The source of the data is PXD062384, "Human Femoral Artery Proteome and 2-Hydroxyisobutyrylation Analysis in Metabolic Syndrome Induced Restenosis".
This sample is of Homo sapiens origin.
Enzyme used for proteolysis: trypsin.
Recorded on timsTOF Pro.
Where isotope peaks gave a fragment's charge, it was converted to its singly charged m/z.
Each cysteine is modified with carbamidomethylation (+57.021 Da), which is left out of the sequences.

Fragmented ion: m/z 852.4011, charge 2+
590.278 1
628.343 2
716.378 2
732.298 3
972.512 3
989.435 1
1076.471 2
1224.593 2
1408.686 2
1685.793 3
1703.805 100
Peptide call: [-17.0265]-QPSPSHDGSLSPLQDR
Confidence in the match: 90%
Other contenders: none close
Elemental formula: C71H110N22O27
Monoisotopic mass: 1702.7911 Da
Precursor error: -2.0 ppm
Matched intensity: 95%
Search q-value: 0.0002
Observed mass: 1702.788 Da
Residues whose order the peaks leave open: Q1-S3, P4-S5, H6-D7, G8-L10, P12-R16
Peak annotations:
y5 628.343
b7 732.298
y9 972.512
b10 989.435
b11 1076.471
y11 1224.593
y13 1408.686
precursor 1703.805